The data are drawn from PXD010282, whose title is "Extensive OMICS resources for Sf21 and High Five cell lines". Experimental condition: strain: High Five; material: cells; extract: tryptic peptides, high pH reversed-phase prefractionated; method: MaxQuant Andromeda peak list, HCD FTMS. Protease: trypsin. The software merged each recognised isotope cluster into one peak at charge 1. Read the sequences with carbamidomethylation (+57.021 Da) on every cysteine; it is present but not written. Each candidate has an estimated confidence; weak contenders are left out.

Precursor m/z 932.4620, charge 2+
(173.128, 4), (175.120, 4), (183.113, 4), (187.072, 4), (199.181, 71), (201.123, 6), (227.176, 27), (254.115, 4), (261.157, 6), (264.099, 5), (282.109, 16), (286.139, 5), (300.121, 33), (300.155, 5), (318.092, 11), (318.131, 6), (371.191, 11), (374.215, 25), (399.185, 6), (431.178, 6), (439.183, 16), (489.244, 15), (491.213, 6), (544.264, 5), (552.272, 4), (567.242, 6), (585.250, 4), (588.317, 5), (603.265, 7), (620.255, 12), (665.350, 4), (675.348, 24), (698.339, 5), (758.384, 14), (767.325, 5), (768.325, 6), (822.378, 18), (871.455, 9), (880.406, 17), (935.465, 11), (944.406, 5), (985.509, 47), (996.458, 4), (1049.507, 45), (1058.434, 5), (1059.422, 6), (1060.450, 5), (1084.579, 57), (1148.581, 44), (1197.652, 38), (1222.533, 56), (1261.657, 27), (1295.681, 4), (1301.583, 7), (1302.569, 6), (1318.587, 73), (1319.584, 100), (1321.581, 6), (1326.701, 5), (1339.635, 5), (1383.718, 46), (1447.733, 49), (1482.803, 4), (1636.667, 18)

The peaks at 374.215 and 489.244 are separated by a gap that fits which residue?
They sit 115.029 apart, and that matches aspartate (D) (residue mass 115.027).

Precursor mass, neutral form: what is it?
The neutral mass is 1862.909 Da, from (m/z − 1.00728) × 2.

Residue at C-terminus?
The residue is arginine (R).

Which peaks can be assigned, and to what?
y1 175.120, y3 374.215, y4 489.244, y5 588.317, y6 675.348, y7 822.378, y8 935.465, y9 1049.507, y10 1148.581, y11 1261.657, y13 1447.733, b3 318.131, b6 603.265, y7-CH4SO 758.384, y9-CH4SO 985.509, y10-CH4SO 1084.579, y12-CH4SO 1326.701, y14-CH4SO 1482.803, b3-H2O 300.121, b4-H2O 399.185, b6-H2O 585.250, b7-H2O 698.339, internal VGE 286.139, internal GEI 300.155

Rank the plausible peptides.
ESTVGEIVNLM(ox)SVDAQR, 0.99

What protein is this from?
ABC-type glutathione-S-conjugate transporter (LOC118265427, A0A9R0CYZ4, Spodoptera frugiperda), residues 403 to 419; number of other genes with the same peptide: 2.

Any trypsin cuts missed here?
No missed cleavages.